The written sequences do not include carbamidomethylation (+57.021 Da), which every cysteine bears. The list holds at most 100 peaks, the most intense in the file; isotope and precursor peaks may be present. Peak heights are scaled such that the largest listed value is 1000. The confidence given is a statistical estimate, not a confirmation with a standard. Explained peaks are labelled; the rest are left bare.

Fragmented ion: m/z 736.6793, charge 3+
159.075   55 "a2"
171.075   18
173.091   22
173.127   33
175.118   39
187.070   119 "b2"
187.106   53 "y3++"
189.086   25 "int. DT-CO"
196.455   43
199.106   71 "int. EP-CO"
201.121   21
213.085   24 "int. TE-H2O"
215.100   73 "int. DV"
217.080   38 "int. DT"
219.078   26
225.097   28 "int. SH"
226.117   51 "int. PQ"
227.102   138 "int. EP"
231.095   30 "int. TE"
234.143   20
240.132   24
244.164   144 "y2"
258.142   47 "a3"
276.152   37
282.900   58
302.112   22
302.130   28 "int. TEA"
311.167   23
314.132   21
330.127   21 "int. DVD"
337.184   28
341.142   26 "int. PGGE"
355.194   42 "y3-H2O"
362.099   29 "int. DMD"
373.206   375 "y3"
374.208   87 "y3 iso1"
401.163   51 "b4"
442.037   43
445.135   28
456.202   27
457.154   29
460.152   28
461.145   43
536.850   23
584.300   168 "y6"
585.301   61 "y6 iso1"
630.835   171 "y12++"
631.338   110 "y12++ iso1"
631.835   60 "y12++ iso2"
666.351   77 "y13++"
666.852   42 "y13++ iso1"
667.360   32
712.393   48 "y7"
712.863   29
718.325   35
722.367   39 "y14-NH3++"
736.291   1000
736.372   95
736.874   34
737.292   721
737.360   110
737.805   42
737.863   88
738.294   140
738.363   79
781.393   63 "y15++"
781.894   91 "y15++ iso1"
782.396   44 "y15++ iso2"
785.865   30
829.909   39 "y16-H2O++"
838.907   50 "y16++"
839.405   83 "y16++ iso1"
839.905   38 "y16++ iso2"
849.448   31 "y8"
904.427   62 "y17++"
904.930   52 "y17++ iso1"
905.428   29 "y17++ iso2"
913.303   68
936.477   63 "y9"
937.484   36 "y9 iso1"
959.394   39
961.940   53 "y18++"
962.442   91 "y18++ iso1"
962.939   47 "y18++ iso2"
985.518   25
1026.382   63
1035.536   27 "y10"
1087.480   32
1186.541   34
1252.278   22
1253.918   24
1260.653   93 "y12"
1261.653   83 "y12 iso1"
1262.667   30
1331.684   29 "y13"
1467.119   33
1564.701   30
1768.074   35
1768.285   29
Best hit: ADVDMDTEAPQVSHKPGGEPK
Match confidence: confident, 99%
Not ruled out: -
Modified residues: none
Molecular formula: C92H146N26O35S
Mass error: -0.2 ppm
Intensity explained: 49%
Protein match: Cytoplasmic dynein 1 heavy chain 1 (DYNC1H1, A0A671V6I0)
Taxon: Sparus aurata
Observed mass: 2207.016 Da
Order not fixed by the main ion series: A1-D2, T7-E8, P10-Q11, P16-G18, P20-K21

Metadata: Material from Sparus aurata was analysed. Skin mucus diluted, solubilised with DTT/EDTA buffer, cleaned up with a 2D clean-up kit, SP3 preparation, trypsin/LysC digestion; nanoLC C18 (50 cm) on Q Exactive, positive DDA top-10 HCD. Conditions of this sample: material: skin mucus; treatment: hypoxia. The digesting enzyme was trypsin. The instrument in this experiment was Q Exactive.